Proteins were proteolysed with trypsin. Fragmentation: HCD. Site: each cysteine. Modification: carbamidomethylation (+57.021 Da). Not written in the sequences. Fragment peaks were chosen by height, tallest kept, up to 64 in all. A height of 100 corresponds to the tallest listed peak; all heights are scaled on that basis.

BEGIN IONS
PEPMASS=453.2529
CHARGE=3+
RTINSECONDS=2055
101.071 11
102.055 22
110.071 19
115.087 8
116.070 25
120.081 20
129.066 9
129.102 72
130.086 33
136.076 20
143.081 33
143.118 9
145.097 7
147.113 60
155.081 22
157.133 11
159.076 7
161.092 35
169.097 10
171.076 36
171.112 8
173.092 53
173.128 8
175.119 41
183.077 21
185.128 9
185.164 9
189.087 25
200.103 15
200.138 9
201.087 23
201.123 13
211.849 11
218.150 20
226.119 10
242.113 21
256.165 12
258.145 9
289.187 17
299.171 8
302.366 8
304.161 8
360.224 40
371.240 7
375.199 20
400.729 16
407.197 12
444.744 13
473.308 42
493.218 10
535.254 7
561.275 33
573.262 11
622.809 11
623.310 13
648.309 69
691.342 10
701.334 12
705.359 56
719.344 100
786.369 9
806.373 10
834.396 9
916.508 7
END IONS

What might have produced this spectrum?
AQNKETNVLAAAK
Assignment confidence: 99%

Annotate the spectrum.
147.113 is y1, 218.150 is y2, 289.187 is y3, 145.097 is y3²⁺, 360.224 is y4, 473.308 is y5, 916.508 is y9, 200.103 is b2, 786.369 is b7, 129.102 is y1-H2O, 130.086 is y1-NH3, 200.138 is y2-H2O, 201.123 is y2-NH3, 183.077 is b2-NH3, 256.165 is int LAA, 101.071 is imm(Q), 102.055 is imm(E)

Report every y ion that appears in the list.
y1, y2, y3, y4, y5 and y9.

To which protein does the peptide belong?
STE20-like serine/threonine-protein kinase (Slk, O54988, Mus musculus), residues 51 to 63; number of other genes with the same peptide: 1.

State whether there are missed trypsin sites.
1 (after K4).